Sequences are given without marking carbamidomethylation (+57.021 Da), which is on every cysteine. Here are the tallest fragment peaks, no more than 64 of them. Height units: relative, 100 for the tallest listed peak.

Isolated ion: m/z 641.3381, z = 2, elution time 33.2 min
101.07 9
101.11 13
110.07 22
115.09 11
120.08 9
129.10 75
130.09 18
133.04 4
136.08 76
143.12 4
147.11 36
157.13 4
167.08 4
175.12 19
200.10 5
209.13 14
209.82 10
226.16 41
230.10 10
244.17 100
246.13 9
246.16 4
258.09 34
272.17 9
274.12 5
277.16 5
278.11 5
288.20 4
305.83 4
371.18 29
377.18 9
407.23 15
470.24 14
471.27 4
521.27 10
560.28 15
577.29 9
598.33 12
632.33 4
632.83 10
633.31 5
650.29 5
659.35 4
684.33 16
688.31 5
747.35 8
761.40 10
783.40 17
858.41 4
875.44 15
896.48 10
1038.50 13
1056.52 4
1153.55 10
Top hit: KPCIVYNYPK
Match confidence: secure, 99%
Monoisotopic mass: 1280.6587 Da; Precursor mass error: +2.3 ppm; Bond coverage: 9 of 9; Observed mass: 1280.662 Da
Peak labels: y2 (244.17), imm. Y (136.08), y1-H2O (129.10), b2 (226.16), y1 (147.11), PC internal (258.09), PCI internal (371.18), y1-NH3 (130.09), y6 (783.40), y5 (684.33), y3 (407.23), b7 (875.44), b2-NH3 (209.13), PCIV internal (470.24), b8 (1038.50), a1 (101.11), b5 (598.33), y9 (1153.55), p-NH3++ (632.83), b6 (761.40), PC-CO internal (230.10), y7 (896.48), y4 (521.27), VYN internal (377.18), y9++ (577.29), CI-CO internal (246.13), PCIVYN internal (747.35), CI internal (274.12), YN internal (278.11), imm. C(cam) (133.04), y8 (1056.52), p-H2O++ (632.33), b7-NH3 (858.41)

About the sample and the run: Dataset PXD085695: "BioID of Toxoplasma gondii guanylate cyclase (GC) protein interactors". The sample under study is from Toxoplasma gondii RH. Digestion was done with trypsin. Instrument used: Q Exactive.